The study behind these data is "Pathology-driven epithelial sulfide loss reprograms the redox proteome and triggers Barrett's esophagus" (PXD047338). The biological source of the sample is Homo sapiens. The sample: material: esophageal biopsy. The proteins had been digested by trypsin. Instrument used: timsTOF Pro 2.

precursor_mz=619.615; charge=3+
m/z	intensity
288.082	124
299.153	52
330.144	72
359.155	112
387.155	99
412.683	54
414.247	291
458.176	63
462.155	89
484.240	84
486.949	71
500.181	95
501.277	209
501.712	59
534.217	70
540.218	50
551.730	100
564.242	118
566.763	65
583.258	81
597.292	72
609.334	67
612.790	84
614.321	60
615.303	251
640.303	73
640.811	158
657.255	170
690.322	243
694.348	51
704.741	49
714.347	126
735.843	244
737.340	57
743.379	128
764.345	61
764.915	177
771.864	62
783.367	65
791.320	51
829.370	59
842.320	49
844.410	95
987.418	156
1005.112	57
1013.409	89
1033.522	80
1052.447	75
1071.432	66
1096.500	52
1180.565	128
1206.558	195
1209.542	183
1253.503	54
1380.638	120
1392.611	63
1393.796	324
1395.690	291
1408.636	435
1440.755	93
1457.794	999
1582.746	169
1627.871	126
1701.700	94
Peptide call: DDGVFVQEVTQNSPAAR plus an aluminium ion in place of three protons (+23.958 Da), site not determined (confidence 0.90)
From protein: Neuroblast differentiation-associated protein AHNAK (AHNAK, Q09666)
Organism: Homo sapiens
Observed mass: 1855.823 Da
Annotation:
288.082	124	b3
299.153	52	y6-H2O++
330.144	72	?
359.155	112	a4
387.155	99	b4
412.683	54	?
414.247	291	y4
458.176	63	?
462.155	89	?
484.240	84	?
486.949	71	?
500.181	95	?
501.277	209	y5
501.712	59	?
534.217	70	b5
540.218	50	?
551.730	100	?
564.242	118	?
566.763	65	?
583.258	81	?
597.292	72	?
609.334	67	?
612.790	84	y11++
614.321	60	?
615.303	251	?
640.303	73	?
640.811	158	?
657.255	170	?
690.322	243	?
694.348	51	?
704.741	49	?
714.347	126	?
735.843	244	y13++
737.340	57	?
743.379	128	y7
764.345	61	?
764.915	177	?
771.864	62	?
783.367	65	?
791.320	51	?
829.370	59	?
842.320	49	?
844.410	95	?
987.418	156	?
1005.112	57	?
1013.409	89	b9
1033.522	80	?
1052.447	75	?
1071.432	66	?
1096.500	52	y10
1180.565	128	?
1206.558	195	y11-H2O
1209.542	183	?
1253.503	54	?
1380.638	120	?
1392.611	63	?
1393.796	324	?
1395.690	291	?
1408.636	435	?
1440.755	93	?
1457.794	999	?
1582.746	169	?
1627.871	126	?
1701.700	94	?